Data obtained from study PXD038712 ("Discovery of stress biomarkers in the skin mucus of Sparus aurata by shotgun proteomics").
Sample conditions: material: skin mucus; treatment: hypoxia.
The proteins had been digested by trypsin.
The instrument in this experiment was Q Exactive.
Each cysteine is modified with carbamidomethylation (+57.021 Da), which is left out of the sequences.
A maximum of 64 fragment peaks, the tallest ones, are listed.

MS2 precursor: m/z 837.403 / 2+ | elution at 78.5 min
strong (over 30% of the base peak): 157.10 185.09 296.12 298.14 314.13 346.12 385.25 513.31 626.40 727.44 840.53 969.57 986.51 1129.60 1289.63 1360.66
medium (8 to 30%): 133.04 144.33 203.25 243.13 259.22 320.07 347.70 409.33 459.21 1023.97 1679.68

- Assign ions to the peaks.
  385.25 [y3] | 513.31 [y4] | 626.40 [y5] | 727.44 [y6] | 840.53 [y7] | 969.57 [y8] | 1129.60 [y9] | 1289.63 [y10] | 1360.66 [y11] | 185.09 [b2] | 314.13 [b3] | 296.12 [b3-H2O] | 157.10 [a2] | 243.13 [EL internal] | 298.14 [PEA internal] | 133.04 [immonium C(cam)]

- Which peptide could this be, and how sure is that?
  SPEACCELTLQPLR
Confidence: high
Alternative assignments: -

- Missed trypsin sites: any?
  No site was missed.